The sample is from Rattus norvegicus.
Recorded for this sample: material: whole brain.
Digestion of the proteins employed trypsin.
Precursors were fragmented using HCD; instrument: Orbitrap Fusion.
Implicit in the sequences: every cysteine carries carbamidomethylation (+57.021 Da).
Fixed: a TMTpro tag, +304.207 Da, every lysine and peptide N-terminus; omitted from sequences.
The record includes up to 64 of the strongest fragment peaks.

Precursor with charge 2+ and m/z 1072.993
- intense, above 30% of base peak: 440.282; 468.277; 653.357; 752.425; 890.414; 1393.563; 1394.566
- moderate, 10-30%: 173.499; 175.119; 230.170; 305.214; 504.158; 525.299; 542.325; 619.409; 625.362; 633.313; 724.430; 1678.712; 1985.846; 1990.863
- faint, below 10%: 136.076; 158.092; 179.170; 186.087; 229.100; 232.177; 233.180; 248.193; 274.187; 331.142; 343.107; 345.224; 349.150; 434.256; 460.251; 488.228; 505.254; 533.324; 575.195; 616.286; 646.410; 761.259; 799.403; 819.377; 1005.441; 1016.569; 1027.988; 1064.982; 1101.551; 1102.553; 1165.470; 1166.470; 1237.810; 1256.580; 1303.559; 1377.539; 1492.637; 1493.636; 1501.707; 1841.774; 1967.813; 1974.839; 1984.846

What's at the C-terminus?
Arginine, written R.

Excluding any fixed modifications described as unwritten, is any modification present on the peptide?
No.

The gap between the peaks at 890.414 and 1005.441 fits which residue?
They sit 115.027 apart, and that matches aspartate (D) (residue mass 115.027).

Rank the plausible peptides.
YGQVPMCDAGEQCAVR
Match probability: 99%

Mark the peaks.
Y immonium at 136.076; y1-NH3 at 158.092; y1 at 175.119; int. GQ at 186.087; int. PM at 229.100; y2 at 274.187; intact tag at 305.214; int. CAV at 331.142; y3 at 345.224; a1 at 440.282; b1 at 468.277; y4-NH3 at 488.228; int. PMCD at 504.158; y4 at 505.254; b2 at 525.299; int. PMCDA at 575.195; y5-NH3 at 616.286; a3 at 625.362; y5 at 633.313; b3 at 653.357; a4 at 724.430; b4 at 752.425; y7 at 819.377; y8 at 890.414; y9 at 1005.441; y10 at 1165.470; y10 13C at 1166.470; y12 at 1393.563; y13 at 1492.637; y13 13C at 1493.636

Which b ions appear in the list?
b1, b2, b3 and b4.